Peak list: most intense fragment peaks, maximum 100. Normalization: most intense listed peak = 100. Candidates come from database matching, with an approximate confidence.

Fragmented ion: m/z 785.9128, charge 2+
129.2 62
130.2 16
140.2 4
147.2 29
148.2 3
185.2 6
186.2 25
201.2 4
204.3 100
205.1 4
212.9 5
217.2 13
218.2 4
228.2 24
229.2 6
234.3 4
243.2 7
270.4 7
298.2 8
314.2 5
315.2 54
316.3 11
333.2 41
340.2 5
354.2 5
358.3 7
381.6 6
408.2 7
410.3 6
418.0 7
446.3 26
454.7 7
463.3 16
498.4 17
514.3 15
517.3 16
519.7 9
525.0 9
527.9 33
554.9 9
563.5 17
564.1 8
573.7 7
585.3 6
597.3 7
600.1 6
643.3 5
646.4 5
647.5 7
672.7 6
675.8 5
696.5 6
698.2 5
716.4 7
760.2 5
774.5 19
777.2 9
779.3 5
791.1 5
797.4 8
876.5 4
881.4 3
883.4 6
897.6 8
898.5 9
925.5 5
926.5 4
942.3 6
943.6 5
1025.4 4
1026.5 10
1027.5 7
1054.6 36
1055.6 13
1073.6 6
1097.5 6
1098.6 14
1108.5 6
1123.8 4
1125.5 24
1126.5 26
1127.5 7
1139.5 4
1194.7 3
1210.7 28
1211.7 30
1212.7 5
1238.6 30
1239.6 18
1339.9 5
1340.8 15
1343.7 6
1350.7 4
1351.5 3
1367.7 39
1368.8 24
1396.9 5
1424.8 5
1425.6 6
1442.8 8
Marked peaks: [(147.2, "y1"), (204.3, "y2"), (333.2, "y3"), (446.3, "y4"), (517.3, "y5"), (646.4, "y6"), (774.5, "y7"), (1073.6, "y10"), (1343.7, "y12"), (228.2, "b2"), (498.4, "b4"), (696.5, "b6"), (797.4, "b7"), (925.5, "b8"), (463.3, "b8^2"), (1054.6, "b9"), (527.9, "b9^2"), (1125.5, "b10"), (563.5, "b10^2"), (1238.6, "b11"), (1367.7, "b12"), (1424.8, "b13"), (129.2, "y1-H2O"), (186.2, "y2-H2O"), (315.2, "y3-H2O"), (1211.7, "y11-H2O"), (1350.7, "b12-NH3"), (314.2, "a3"), (897.6, "a8"), (1210.7, "a11"), (777.2, "precursor-H2O^2"), (926.5, "b8 M+1"), (1239.6, "b11 M+1"), (1351.5, "b12-NH3 M+1"), (1368.8, "b12 M+1"), (1425.6, "b13 M+1")]
Best candidate: VQNRPTTQEALEGK - very strong
Modified residues: none; Molecular formula: C65H111N21O24; Monoisotopic mass: 1569.8111 Da; Mass error: -0.0 ppm; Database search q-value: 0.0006; Observed mass: 1569.811 Da

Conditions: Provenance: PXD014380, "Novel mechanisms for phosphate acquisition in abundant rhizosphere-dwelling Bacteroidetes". Organism of origin: Flavobacterium sp. 316. Sample details: strain: DSM2064 (UW101); treatment: phosphate deplete; dose: 50 µM KH2PO4; medium: Minimal A medium with glucose. Protein digestion was performed with trypsin. Acquisition was done on Orbitrap Fusion ETD. MS2 resolution: low (0.5 m/z tolerance).